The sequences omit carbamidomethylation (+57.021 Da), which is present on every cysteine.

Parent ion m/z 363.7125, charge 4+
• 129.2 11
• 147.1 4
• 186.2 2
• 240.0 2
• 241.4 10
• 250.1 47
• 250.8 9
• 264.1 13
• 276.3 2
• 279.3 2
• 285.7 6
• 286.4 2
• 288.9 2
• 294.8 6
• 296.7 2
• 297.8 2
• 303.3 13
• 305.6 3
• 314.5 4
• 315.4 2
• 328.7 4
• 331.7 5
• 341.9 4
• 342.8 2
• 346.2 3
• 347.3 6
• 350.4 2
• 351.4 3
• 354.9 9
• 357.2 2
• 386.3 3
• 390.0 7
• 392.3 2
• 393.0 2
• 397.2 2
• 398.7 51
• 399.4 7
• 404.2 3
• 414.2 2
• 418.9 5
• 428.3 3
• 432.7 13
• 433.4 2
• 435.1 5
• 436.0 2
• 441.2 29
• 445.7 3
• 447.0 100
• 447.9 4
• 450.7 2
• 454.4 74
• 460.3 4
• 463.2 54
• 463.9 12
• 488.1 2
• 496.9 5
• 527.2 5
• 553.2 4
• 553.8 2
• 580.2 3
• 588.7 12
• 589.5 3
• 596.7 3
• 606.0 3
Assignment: LKEGVEAHQLAEK
Certainty: very high
Lower-ranked matches: none
Molecular formula: C63H106N18O21 | Theoretical neutral mass: 1450.7780 Da | Mass error: +29.5 ppm | Intensity explained: 56% | Backbone bonds with an ion: 9 of 12 | Observed mass: 1450.821 Da
Ion assignments: 447.0 y12+++ | 454.4 y8-H2O++ | 463.2 y8++ | 398.7 y7++ | 264.1 b5++ | 432.7 b8++ | 588.7 b11++ or y5 | 129.2 y1-H2O | 347.3 y3 | 460.3 y4 | 147.1 y1 | 428.3 b4 | 276.3 y2

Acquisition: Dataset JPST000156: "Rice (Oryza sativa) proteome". The sample comes from Oryza sativa. The sample: material: undifferentiated cultured cells; extract: tryptic digest; fraction: SCX fraction 5. Proteolysis: trypsin. The mass spectrometer was LTQ Orbitrap. MS2 resolution: low (0.5 m/z tolerance).